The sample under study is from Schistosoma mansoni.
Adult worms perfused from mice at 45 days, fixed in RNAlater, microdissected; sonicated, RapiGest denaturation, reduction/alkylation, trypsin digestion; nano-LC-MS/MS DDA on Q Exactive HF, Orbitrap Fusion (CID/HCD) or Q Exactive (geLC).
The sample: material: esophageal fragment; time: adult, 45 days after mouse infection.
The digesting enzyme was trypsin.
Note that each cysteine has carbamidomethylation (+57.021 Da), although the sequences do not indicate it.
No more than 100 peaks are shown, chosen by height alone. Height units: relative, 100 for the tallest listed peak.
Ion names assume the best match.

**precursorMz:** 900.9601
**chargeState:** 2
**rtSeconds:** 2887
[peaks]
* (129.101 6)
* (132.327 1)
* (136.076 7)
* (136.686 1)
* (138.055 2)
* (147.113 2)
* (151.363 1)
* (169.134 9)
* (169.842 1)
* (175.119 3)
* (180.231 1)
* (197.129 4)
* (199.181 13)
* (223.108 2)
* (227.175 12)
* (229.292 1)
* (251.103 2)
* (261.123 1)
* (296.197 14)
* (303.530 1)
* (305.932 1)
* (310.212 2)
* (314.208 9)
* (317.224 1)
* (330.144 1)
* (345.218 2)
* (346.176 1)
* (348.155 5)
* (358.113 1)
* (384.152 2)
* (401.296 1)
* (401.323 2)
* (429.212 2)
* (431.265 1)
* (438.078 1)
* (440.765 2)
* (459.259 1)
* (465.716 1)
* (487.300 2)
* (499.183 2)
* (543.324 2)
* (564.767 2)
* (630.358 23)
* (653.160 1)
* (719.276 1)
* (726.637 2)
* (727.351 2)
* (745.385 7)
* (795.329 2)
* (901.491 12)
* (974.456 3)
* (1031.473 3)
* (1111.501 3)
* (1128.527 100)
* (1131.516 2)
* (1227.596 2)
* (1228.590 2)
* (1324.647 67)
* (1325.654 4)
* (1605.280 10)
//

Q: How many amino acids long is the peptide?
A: The peptide has 17 residues.

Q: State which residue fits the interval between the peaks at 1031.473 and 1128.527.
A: Gap of 97.054 observed, consistent with residue mass 97.053 for proline (P).

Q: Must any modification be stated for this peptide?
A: Nope.

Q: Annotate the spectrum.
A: imm Y (136.076) | int PV-28 (169.134) | y1 (175.119) | int PV (197.129) | a2 (199.181) | int SY-28 (223.108) | b2 (227.175) | int SY (251.103) | int YP (261.123) | b3-18 (296.197) | b3 (314.208) | int SYP-18 (330.144) | int SYP (348.155) | int PGND (384.152) | b4-18 (459.259) | y5 (543.324) | y11^2 (564.767) | y6 (630.358) | y7 (745.385) | y9 (974.456) | y10 (1031.473) | y11-17 (1111.501) | y11 (1128.527) | y12 (1227.596) | y12+i (1228.590) | y13 (1324.647) | y13+i (1325.654)

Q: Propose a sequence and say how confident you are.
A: LISYPVPGNDDSPTAVR [high]

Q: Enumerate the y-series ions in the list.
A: y1, y5, y6, y7, y9, y10, y11, y12 and y13.

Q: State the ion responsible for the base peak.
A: The peak at m/z 1128.527 is assigned to y11, which represents the last 11 residues (PGNDDSPTAVR), charge 1+.